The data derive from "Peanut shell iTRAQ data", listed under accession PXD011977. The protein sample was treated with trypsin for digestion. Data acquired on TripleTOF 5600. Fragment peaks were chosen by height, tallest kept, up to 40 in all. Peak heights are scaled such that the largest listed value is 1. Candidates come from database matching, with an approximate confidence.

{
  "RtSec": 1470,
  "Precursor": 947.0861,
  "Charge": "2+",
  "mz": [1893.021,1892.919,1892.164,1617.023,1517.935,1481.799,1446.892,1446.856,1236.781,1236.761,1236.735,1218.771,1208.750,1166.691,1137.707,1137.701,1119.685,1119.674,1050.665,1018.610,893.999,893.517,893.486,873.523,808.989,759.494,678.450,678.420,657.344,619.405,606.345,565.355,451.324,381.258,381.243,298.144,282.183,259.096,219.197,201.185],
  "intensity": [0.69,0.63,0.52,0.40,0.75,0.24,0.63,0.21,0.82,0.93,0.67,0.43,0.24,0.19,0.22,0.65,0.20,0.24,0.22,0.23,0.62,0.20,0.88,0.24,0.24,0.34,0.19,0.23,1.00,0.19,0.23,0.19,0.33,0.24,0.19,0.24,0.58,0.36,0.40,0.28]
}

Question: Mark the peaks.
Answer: 657.344 is y6+ | 1050.665 is b4+ | 1137.707 is b5+ | 1236.781 is b6+ | 1446.892 is b8+ | 1517.935 is b9+ | 759.494 is b9++ | 1617.023 is b10+ | 873.523 is b11++ | 259.096 is y2-H2O+ | 1119.685 is b5-H2O+ | 1218.771 is b6-H2O+

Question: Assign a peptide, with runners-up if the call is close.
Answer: [iTRAQ8plex]-K[iTRAQ8plex]LAESVPLAVEE - 99%

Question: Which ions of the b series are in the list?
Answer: b4, b5, b6, b8, b9, b10 and b11.

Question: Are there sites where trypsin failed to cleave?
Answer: It contains 1, located after K1.

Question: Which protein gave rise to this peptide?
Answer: Sucrose synthase (Ahy_A01g001757, A0A445EPP4), residues 795 to 806 (other genes whose proteins hold it: 1).